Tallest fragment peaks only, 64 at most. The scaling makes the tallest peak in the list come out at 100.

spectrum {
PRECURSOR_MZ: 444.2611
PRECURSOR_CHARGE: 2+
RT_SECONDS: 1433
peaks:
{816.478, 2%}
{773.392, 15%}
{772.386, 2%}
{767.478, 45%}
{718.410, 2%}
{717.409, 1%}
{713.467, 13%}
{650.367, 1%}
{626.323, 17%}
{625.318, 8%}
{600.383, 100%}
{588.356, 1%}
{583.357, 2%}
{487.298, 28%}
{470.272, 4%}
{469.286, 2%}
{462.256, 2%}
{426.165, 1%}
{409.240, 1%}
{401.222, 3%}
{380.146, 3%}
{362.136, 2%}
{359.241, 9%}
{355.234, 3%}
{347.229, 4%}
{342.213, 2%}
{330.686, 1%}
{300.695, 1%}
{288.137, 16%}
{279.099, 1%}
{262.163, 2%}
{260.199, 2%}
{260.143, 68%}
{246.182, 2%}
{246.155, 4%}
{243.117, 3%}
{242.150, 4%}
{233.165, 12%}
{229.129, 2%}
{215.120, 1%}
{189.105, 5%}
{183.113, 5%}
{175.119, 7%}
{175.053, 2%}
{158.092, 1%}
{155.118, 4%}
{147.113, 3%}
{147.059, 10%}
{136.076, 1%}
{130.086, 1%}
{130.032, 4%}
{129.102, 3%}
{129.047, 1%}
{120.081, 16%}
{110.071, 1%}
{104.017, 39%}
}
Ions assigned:
y5 600.383
a2 260.143
y4 487.298
b2 288.137
y6 713.467
a1 147.059
y3 359.241
y1 175.119
int. IQ 242.150
y2 246.155
y4-17 470.272
b3 401.222
int. IIQ 355.234
y5-17 583.357
y3-17 342.213
y4-18 469.286
y2-17 229.129
y1-17 158.092
y5(2+) 300.695
Candidate: C[Propionamide]IIQLAR
Estimated confidence: fairly high, 90%
Share of listed intensity explained: 56% | Cleavages seen: 6 of 6 | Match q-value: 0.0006 | Neutral mass: 886.508 Da

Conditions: Biological source: Akkermansia muciniphila ATCC BAA-835. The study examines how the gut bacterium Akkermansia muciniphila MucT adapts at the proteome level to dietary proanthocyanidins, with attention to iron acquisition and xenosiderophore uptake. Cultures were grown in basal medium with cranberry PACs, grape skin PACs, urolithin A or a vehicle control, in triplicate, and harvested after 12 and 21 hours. Sample conditions: strain: MucT (ATCC BAA-835); material: cells; medium: basal medium; treatment: vehicle control; time: 12 h. The protein sample was treated with trypsin for digestion. Acquisition details: instrument Orbitrap Exploris 480, fragmentation HCD.